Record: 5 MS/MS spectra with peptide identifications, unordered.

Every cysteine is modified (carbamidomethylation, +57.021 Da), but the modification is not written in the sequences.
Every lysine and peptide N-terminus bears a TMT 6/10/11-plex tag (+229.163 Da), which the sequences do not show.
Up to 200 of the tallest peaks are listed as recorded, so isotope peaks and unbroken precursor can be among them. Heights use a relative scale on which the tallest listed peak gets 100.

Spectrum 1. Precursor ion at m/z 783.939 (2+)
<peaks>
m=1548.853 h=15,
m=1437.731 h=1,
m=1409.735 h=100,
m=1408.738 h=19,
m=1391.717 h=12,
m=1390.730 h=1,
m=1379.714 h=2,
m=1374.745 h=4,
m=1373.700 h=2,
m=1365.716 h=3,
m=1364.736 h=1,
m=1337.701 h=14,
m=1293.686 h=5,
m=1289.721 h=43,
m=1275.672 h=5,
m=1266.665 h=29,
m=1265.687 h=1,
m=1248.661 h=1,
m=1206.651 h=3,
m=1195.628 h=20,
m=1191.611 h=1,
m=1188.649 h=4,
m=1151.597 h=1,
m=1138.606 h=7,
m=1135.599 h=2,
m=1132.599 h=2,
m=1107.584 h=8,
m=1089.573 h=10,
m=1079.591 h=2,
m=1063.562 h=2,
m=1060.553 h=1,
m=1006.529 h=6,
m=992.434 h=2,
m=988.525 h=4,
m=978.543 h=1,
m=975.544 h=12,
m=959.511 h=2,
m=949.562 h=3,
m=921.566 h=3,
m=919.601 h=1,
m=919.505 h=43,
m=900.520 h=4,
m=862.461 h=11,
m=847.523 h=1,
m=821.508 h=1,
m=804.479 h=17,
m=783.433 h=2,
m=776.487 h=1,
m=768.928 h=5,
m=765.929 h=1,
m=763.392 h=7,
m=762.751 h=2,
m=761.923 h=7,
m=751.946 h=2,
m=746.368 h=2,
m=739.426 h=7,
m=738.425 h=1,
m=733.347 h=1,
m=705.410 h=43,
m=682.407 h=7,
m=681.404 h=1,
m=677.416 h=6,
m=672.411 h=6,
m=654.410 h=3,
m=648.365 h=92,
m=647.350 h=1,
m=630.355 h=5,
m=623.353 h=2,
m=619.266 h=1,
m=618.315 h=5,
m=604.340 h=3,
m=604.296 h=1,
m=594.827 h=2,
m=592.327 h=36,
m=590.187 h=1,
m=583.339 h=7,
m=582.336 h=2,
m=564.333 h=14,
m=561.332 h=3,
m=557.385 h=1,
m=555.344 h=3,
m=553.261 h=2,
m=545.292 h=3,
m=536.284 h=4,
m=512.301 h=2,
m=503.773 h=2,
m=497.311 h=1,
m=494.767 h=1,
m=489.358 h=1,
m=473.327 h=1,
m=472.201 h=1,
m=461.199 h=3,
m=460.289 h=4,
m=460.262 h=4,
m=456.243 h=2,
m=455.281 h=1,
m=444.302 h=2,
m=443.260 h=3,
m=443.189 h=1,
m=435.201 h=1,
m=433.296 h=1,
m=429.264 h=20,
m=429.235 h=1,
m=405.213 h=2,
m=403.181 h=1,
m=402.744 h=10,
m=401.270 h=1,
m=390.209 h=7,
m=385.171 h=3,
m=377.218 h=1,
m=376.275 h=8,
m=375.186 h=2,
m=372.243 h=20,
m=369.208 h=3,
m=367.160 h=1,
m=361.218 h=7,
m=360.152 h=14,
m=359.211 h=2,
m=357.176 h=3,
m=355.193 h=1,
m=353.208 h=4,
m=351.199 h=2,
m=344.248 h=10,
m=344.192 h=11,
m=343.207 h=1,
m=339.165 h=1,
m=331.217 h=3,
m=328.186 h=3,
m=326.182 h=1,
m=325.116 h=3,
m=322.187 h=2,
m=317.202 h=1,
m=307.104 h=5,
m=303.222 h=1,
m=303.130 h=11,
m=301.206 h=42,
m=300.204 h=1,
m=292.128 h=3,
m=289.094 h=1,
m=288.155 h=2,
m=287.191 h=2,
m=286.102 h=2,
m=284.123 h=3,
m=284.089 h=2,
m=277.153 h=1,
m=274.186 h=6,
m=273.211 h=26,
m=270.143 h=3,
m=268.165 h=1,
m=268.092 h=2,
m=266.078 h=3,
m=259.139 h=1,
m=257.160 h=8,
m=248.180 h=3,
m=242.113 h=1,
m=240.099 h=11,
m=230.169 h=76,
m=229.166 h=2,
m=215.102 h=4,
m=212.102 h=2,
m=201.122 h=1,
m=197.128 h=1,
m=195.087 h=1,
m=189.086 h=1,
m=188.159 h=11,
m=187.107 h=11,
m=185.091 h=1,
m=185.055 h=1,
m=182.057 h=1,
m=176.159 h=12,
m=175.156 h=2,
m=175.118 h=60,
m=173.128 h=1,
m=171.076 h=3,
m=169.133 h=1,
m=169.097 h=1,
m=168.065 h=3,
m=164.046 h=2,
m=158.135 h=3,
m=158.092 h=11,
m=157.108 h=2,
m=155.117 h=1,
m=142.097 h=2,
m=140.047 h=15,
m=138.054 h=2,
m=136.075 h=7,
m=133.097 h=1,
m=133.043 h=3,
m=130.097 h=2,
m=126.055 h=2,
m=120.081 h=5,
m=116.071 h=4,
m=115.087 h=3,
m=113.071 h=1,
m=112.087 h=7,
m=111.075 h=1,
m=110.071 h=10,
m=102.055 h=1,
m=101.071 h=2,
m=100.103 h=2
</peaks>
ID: AAGYIVDSTVSVR
ID confidence: very strong
Close rivals: none in contention
Calculated mass: 1565.8616 Da
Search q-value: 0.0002
Peak assignments:
y(6) 648.365
tag ion 230.169
y(1) 175.118
b(5) 705.410
b(7) 919.505
b(1) 301.206
b(4) 592.327
y(12) 1266.665
a(1) 273.211
b(3) 429.264
b(2) 372.243
y(11) 1195.628
b(6) 804.479
a(4) 564.333
y(9) 975.544
y(1)-NH3 158.092
y(8) 862.461
internal-VS 187.107
y(3)-NH3 344.192
b(9)-H2O 1089.573
a(2) 344.248
b(9) 1107.584
y(2)-NH3 257.160
y(10) 1138.606
imm Y 136.075
y(7) 763.392
imm R-NH3 112.087
y(3) 361.218
y(2) 274.186
b(8) 1006.529
a(5) 677.416
b(11)-H2O 1275.672
y(6)-H2O 630.355
b(11) 1293.686
b(8)-H2O 988.525
b(12)-H2O 1374.745
b(10)-H2O 1188.649
y(4) 460.289
internal-VD 215.102
internal-STV-H2O 270.143
b(10) 1206.651
internal-AGY 292.128
y(5) 561.332
internal-ST-H2O 171.076
y(4)-NH3 443.260
internal-IVD 328.186
y(1)-H2O 157.108
y(7)-NH3 746.368
internal-STV 288.155
internal-AGYI 405.213
a(9) 1079.591
internal-STVS 375.186
a(3) 401.270
internal-TV 201.122
internal-ST 189.086
y(12)-H2O 1248.661
a(6) 776.487
internal-VS-H2O 169.097
internal-VDST 403.181
a(11) 1265.687
internal-TV-CO 173.128
a(8) 978.543
internal-YI 277.153
y(3)-H2O 343.207

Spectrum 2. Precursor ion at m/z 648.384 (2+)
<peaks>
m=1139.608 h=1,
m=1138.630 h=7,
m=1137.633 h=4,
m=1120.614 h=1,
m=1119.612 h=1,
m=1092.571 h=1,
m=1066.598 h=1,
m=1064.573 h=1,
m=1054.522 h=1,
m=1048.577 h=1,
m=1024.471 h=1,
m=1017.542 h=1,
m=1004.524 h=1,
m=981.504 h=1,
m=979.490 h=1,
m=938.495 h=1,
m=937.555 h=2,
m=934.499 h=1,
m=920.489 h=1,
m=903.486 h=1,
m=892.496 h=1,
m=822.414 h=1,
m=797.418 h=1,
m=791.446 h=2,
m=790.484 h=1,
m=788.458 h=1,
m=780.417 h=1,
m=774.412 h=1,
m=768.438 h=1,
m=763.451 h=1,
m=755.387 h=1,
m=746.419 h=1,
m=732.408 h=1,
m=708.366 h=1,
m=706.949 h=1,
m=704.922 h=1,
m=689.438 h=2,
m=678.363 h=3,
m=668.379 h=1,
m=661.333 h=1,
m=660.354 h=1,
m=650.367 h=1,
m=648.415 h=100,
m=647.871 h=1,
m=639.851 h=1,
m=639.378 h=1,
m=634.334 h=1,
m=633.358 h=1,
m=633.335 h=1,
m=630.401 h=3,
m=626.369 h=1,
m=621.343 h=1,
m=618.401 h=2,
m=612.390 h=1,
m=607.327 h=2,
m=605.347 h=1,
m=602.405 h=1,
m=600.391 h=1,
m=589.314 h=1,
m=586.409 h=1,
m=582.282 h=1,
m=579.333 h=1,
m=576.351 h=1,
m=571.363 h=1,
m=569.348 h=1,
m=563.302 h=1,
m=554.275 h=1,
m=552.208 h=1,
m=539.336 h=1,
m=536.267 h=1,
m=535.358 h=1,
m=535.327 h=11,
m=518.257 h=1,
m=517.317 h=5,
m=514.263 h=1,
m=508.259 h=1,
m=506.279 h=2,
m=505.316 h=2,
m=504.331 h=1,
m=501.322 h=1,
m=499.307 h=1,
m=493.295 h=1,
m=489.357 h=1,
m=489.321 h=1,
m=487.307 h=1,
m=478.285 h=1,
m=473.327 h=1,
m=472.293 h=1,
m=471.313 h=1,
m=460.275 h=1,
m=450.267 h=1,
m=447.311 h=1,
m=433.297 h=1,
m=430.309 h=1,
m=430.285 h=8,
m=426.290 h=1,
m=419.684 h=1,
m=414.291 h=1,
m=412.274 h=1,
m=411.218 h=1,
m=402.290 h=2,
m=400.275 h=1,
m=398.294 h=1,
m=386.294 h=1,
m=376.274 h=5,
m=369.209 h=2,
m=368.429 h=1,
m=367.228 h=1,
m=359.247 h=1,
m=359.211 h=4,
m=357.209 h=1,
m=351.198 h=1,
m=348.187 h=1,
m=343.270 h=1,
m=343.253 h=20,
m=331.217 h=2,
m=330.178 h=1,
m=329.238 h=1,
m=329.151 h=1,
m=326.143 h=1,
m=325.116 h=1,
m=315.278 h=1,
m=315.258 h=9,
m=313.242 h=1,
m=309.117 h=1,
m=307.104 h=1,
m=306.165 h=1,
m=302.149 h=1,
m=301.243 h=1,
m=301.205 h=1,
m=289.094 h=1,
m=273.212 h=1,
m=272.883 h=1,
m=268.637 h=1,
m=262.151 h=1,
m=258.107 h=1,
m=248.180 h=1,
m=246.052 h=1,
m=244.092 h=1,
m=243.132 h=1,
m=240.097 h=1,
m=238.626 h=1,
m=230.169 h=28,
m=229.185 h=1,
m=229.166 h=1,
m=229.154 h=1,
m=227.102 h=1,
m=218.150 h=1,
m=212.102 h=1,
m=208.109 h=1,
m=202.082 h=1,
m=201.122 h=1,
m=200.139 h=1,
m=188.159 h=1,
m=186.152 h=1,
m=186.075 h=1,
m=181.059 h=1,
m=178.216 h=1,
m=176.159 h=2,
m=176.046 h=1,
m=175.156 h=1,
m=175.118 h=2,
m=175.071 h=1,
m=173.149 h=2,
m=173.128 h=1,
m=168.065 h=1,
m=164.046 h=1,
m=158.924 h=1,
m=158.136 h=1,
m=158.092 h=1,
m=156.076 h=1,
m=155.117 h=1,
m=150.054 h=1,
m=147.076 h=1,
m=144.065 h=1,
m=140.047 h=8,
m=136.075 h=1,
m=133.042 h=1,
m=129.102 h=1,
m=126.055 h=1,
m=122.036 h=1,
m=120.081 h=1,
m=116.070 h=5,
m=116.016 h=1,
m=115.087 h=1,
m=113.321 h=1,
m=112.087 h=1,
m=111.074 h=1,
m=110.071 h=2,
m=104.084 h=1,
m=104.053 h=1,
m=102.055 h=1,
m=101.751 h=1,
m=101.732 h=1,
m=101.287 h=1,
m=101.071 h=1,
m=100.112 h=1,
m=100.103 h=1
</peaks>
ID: EFTAIEK
ID confidence: very strong
Close rivals: none in contention
Calculated mass: 1294.7538 Da
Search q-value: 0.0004
Peak assignments:
tag ion 230.169
y(1) 376.274
b(1) 359.211
b(4) 678.363
y(2) 505.316
y(3) 618.401
y(6) 937.555
b(5) 791.446
b(3) 607.327
a(1) 331.217
y(4) 689.438
b(2) 506.279
y(5) 790.484
b(6) 920.489
imm F 120.081
parent-H2O++ 639.378
a(2) 478.285
imm E 102.055
y(2)-H2O 487.307
a(5) 763.451
a(4) 650.367
a(3) 579.333
y(3)-H2O 600.391
b(4)-H2O 660.354
b(3)-H2O 589.314
a(6) 892.496
y(6)-H2O++ 460.275
y(1)-NH3 359.247

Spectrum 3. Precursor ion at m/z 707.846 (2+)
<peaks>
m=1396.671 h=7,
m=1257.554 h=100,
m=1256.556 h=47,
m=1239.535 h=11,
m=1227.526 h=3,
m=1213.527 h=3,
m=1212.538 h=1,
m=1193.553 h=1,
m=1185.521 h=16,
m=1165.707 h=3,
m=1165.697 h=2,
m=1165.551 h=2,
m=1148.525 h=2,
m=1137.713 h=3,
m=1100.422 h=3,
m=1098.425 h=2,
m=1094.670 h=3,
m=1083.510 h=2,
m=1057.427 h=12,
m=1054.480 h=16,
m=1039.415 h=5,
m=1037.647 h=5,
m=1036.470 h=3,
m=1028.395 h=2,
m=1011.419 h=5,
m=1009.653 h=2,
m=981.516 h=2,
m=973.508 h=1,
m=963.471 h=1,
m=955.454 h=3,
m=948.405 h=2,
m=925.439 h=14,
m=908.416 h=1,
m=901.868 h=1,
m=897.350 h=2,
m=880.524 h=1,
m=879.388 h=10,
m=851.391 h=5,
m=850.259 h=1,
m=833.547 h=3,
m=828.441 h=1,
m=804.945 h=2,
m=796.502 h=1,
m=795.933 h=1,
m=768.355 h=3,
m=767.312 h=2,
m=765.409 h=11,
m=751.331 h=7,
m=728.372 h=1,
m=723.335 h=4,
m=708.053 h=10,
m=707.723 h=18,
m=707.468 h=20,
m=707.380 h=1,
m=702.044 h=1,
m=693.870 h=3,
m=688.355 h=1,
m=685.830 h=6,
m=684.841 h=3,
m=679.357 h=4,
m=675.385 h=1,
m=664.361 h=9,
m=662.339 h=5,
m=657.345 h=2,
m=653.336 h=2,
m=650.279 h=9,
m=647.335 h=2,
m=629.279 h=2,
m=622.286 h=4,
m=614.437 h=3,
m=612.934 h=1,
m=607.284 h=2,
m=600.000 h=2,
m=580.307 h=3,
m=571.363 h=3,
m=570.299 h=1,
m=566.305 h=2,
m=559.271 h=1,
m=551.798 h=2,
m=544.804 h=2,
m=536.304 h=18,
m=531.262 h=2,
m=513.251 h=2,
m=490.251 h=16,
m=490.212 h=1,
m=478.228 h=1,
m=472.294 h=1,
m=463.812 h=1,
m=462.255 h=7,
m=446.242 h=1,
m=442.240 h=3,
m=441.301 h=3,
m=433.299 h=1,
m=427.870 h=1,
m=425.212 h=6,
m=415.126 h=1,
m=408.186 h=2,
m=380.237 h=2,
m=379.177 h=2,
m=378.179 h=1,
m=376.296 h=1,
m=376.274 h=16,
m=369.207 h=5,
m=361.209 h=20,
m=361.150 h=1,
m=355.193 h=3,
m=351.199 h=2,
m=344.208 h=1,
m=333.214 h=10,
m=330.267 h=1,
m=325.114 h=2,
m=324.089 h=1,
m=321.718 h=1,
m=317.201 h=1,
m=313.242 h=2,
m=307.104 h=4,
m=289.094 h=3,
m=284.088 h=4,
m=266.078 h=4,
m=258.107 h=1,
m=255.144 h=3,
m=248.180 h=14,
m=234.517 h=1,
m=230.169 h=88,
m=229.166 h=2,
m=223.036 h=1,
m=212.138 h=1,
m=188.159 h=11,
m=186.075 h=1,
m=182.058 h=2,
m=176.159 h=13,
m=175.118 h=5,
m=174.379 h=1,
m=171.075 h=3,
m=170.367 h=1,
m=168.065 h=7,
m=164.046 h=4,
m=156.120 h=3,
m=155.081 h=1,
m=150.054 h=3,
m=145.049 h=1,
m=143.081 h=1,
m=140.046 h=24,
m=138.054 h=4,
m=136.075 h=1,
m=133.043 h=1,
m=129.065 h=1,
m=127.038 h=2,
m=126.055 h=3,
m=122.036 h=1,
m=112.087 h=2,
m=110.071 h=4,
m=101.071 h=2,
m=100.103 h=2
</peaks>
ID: MECTQCK
ID confidence: very strong
Close rivals: none in contention
Calculated mass: 1413.6820 Da
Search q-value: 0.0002
Peak assignments:
tag ion 230.169
b(1) 361.209
y(2) 536.304
y(6) 1054.480
y(1) 376.274
b(2) 490.251
y(5) 925.439
y(4) 765.409
b(5) 879.388
a(1) 333.214
y(3) 664.361
b(3) 650.279
b(4) 751.331
a(2) 462.255
a(5) 851.391
b(6) 1039.415
a(6) 1011.419
a(4) 723.335
a(3) 622.286
y(6)-H2O 1036.470
y(3)-NH3 647.335
imm Q 101.071
imm C(cam) 133.043
y(5)-NH3 908.416

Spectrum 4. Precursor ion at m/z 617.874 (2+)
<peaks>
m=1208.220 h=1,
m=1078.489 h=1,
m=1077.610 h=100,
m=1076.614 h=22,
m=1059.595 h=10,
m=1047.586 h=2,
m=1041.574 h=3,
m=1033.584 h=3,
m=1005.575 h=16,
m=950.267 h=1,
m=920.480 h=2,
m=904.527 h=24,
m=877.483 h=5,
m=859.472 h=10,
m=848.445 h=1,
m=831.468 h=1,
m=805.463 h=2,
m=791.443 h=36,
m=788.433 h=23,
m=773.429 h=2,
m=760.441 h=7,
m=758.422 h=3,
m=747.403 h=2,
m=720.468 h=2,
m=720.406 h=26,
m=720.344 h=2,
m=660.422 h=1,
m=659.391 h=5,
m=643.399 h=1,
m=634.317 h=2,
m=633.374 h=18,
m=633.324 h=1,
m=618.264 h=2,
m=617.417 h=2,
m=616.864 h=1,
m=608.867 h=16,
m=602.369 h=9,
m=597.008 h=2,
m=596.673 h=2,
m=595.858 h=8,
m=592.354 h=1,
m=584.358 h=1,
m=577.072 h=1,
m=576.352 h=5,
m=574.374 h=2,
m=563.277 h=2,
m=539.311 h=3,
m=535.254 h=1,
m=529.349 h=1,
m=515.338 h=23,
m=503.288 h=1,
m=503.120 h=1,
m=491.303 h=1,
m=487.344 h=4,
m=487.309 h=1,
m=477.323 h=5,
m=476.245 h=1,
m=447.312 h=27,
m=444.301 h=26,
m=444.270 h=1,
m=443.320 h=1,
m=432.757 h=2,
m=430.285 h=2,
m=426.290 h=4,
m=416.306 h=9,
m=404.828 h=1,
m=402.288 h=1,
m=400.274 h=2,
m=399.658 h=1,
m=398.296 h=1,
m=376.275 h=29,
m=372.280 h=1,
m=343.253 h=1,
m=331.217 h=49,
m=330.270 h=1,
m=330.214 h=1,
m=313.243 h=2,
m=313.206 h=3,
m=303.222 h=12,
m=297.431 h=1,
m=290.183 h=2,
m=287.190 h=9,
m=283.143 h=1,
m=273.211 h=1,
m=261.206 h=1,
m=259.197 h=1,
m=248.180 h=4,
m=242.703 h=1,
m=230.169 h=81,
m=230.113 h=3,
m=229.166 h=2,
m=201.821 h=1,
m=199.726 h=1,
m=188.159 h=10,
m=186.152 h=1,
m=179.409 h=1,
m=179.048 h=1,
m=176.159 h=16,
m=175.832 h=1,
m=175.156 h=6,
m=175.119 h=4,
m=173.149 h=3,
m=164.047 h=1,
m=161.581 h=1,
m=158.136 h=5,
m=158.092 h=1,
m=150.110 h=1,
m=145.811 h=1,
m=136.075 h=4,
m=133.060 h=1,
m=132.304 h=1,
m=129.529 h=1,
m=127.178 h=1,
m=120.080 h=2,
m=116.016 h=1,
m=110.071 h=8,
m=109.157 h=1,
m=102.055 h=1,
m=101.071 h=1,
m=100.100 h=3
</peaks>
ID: TIASGEAK
ID confidence: very strong
Close rivals: none in contention
Calculated mass: 1233.7334 Da
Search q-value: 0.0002
Peak assignments:
tag ion 230.169
b(1) 331.217
y(6) 791.443
y(1) 376.275
y(2) 447.312
b(2) 444.301
y(5) 720.406
y(7) 904.527
b(3) 515.338
b(6) 788.433
y(4) 633.374
parent-H2O++ 608.867
a(1) 303.222
b(7) 859.472
a(2) 416.306
b(4) 602.369
a(6) 760.441
b(5) 659.391
y(3) 576.352
a(3) 487.344
b(2)-H2O 426.290
a(4) 574.374
y(2)-NH3 430.285
y(6)-H2O 773.429
imm E 102.055
b(4)-H2O 584.358

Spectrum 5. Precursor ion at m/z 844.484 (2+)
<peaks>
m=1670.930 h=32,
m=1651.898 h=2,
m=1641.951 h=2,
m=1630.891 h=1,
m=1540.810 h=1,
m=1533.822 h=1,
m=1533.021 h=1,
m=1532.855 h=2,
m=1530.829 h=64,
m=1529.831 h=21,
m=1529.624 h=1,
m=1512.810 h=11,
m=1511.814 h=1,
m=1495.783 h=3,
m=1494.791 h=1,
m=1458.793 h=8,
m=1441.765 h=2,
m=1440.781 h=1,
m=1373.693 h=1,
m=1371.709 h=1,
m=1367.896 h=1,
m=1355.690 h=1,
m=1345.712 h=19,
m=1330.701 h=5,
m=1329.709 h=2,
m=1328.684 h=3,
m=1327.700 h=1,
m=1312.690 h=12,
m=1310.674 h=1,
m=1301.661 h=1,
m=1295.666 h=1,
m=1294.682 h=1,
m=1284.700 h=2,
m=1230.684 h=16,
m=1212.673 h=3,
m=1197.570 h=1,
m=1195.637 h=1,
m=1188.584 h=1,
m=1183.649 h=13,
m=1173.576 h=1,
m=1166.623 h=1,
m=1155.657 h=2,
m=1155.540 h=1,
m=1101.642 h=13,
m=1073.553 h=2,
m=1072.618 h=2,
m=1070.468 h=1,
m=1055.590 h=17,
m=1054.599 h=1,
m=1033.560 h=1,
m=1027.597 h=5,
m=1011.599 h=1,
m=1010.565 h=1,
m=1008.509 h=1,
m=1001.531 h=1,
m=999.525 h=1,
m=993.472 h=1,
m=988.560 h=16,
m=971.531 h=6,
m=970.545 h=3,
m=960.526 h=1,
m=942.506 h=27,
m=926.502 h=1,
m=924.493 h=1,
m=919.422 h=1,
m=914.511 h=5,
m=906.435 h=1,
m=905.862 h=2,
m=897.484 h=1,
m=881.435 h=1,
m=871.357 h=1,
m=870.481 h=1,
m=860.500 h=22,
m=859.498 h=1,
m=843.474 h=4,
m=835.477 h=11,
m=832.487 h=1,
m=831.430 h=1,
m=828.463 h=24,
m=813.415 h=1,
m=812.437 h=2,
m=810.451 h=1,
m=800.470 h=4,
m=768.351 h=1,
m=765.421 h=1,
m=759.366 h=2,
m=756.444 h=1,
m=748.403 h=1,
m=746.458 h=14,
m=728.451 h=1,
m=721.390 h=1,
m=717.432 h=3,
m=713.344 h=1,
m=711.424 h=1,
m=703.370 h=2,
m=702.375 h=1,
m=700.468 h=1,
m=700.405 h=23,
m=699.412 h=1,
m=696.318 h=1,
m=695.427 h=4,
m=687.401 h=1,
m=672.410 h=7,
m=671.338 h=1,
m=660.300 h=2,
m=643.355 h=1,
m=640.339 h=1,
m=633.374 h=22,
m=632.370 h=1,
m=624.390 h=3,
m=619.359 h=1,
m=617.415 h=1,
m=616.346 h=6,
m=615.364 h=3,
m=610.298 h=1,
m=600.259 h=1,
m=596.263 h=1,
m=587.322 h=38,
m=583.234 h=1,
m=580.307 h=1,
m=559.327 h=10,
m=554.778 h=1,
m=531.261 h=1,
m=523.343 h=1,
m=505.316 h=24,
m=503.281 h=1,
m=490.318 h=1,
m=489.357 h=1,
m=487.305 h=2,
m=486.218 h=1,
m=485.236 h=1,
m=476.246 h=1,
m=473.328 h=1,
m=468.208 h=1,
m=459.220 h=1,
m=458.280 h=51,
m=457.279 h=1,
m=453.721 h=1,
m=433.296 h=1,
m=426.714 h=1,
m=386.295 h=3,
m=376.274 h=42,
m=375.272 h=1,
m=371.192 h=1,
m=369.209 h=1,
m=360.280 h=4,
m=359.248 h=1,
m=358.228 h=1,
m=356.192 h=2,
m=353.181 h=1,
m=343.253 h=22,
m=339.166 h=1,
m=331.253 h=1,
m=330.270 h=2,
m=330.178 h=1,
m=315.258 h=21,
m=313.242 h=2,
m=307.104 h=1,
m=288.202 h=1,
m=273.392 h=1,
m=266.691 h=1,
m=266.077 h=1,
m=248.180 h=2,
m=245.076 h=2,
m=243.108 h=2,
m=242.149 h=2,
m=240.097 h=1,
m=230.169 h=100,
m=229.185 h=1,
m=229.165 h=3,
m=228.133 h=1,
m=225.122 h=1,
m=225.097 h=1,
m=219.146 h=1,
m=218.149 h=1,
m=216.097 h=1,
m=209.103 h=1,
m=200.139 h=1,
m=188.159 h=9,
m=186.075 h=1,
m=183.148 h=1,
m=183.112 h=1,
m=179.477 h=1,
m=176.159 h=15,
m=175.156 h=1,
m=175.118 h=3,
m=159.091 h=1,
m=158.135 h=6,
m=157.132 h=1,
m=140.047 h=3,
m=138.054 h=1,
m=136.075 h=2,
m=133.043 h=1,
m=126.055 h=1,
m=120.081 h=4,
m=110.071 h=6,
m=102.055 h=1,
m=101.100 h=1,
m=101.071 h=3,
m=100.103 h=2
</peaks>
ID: IDELQNLQEK
ID confidence: very strong
Close rivals: none in contention
Calculated mass: 1686.9558 Da
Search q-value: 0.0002
Peak assignments:
tag ion 230.169
b(2) 458.280
y(1) 376.274
b(3) 587.322
b(6) 942.506
b(5) 828.463
y(2) 505.316
b(4) 700.405
y(5) 860.500
y(3) 633.374
b(1) 343.253
a(1) 315.258
y(9) 1345.712
b(7) 1055.590
y(8) 1230.684
y(6) 988.560
y(4) 746.458
y(7) 1101.642
b(8) 1183.649
b(9) 1312.690
parent-H2O++ 835.477
a(3) 559.327
a(4) 672.410
y(3)-NH3 616.346
y(6)-NH3 971.531
a(7) 1027.597
a(6) 914.511
a(5) 800.470
y(8)-H2O 1212.673
imm Q 101.071
y(9)-NH3 1328.684
y(3)-H2O 615.364
y(6)-H2O 970.545
internal-DE 245.076
y(2)-H2O 487.305
internal-LQN 356.192
internal-LQ 242.149
a(9) 1284.700
a(8) 1155.657
internal-QN 243.108
internal-NL 228.133
b(8)-NH3 1166.623
y(1)-NH3 359.248
b(9)-NH3 1295.666
internal-NL-CO 200.139
imm E 102.055
b(9)-H2O 1294.682
internal-ELQ-H2O 353.181
b(6)-H2O 924.493
internal-ELQN 485.236
internal-DELQ 486.218
y(9)-H2O 1327.700
internal-ELQ 371.192
y(4)-H2O 728.451
b(5)-H2O 810.451

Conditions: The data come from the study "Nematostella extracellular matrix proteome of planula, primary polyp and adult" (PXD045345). The sample was obtained from Nematostella vectensis. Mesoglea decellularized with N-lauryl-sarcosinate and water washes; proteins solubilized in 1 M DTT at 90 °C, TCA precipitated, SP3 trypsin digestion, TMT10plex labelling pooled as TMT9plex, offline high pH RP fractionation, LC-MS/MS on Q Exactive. Cleaved with trypsin. Note that the instrument was Q Exactive.